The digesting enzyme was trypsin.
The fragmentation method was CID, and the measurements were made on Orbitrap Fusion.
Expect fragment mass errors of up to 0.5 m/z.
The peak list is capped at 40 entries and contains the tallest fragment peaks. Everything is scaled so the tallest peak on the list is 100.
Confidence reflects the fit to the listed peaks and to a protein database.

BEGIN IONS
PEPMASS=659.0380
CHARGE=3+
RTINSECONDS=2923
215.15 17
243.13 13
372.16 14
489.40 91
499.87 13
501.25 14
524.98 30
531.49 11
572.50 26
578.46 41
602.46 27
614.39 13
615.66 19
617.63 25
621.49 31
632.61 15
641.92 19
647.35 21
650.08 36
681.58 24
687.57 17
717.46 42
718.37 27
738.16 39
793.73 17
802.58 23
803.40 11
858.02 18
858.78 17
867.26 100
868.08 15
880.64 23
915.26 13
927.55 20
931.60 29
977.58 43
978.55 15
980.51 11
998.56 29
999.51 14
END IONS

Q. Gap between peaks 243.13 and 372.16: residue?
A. Observed difference: 129.03. Matching residue: glutamate (E). Residue mass: 129.04.

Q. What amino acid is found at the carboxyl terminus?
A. K = lysine.

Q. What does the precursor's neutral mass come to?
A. Mass (neutral) 1974.092 Da, computed as (m/z − 1.00728) × 3.

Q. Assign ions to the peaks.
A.
m/z 531.49: y5
m/z 602.46: y6 +A
m/z 717.46: y7 +D
m/z 880.64: y8 +Y
m/z 977.58: y9 +P
m/z 489.40: y9 2+
m/z 524.98: y10 2+ +A
m/z 617.63: y12 2+ +GK
m/z 681.58: y13 2+ +K
m/z 738.16: y14 2+ +L
m/z 802.58: y15 2+ +E
m/z 867.26: y16 2+ +E
m/z 578.46: y16 3+
m/z 931.60: y17 2+ +E
m/z 243.13: b2 +IE
m/z 372.16: b3 +E
m/z 501.25: b4 +E
m/z 614.39: b5 +L
m/z 927.55: b8 +KGK
m/z 998.56: b9 +A
m/z 499.87: b9 2+
m/z 687.57: b12 2+ +PYD
m/z 915.26: b17 2+
m/z 215.15: a2
m/z 978.55: y9 13C
m/z 999.51: b9 13C

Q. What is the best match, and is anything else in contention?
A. IEEELKGKAPYDASALLK
Chance of being right: 99%

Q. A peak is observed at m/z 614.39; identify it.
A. Peak at m/z 614.39, assigned b5: the first 5 residues (IEEEL), charge 1+.

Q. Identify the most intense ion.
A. m/z 867.26: y16 2+, the last 16 residues (EELKGKAPYDASALLK), charge 2+.

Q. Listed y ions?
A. y5, y6, y7, y8, y9, y10, y12, y13, y14, y15, y16 and y17.

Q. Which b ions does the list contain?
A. b2, b3, b4, b5, b8, b9, b12 and b17.